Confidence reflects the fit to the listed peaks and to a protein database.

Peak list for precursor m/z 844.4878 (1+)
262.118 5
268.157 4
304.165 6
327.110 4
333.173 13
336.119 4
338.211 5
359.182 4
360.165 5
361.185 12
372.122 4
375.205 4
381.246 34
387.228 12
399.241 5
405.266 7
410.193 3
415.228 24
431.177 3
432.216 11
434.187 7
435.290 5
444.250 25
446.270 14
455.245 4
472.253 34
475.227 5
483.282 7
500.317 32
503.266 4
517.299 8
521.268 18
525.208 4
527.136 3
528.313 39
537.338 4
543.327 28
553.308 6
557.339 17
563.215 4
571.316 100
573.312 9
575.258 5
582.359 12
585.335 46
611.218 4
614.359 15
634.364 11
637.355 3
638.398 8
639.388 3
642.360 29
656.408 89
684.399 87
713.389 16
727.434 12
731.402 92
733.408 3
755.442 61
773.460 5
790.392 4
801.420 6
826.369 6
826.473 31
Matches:
  IPLGFGVAA (99%)
Formula: C41H65N9O10
Precursor mass error: -5.8 ppm
Protein: 60S ribosome subunit biogenesis protein NIP7 homolog (NIP7, Q9Y221)
Residues: 139-147
Taxon: Homo sapiens
Measured neutral mass: 843.481 Da
Order not fixed by the main ion series: P2-L3
Explained peaks:
* 571.316 = internal PLGFGV
* 731.402 = y8
* 656.408 = a7
* 684.399 = b7
* 755.442 = b8
* 585.335 = b6
* 528.313 = b5
* 472.253 = internal PLGFG
* 381.246 = b4
* 500.317 = a5
* 826.473 = p-H2O
* 415.228 = internal PLGF
* 521.268 = y6
* 557.339 = a6
* 727.434 = a8
* 361.185 = internal GFGV
* 304.165 = internal FGV
* 262.118 = internal GFG
* 375.205 = internal LGFG

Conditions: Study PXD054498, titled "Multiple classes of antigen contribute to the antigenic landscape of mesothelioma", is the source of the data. The sample was prepared from Homo sapiens. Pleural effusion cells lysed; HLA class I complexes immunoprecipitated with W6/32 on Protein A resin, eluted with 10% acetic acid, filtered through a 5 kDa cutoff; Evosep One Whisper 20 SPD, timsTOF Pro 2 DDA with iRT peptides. Recorded for this sample: material: pleural effusion cells; clinical group: epithelioid malignant pleural mesothelioma; extract: HLA class I peptides (W6/32 immunoprecipitation). No protease digestion was performed before the peptides were measured. Run on Bruker Daltonics timsTOF series.